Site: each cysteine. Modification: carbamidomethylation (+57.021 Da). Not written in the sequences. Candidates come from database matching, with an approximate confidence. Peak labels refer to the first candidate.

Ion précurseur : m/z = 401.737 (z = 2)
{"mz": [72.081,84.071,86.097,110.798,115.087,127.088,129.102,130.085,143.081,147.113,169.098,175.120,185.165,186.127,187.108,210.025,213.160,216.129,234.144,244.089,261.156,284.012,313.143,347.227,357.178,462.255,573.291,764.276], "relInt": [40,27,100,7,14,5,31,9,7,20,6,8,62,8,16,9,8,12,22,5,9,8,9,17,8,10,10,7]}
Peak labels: y1 +K 147.113, y2 +S 234.144, y3 +L 347.227, y4 +D 462.255, b2 +LV 213.160, y1-H2O 129.102, y1-NH3 130.085, y5-NH3 573.291, a2 185.165, int(QDL) 357.178, immonium V 72.081, immonium L/I 86.097
Peptide call: LVQDLSK
Confidence: very high, 99%
Next best: n/a
PTMs: none; Calculated monoisotopic mass: 801.4596 Da; Stretches of unproven order: L1-V2

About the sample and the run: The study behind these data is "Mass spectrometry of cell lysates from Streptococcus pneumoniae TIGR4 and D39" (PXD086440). The study covers Streptococcus pneumoniae TIGR4 and Streptococcus pneumoniae D39. The peptides result from digestion with trypsin. The instrument in this experiment was Q Exactive HF.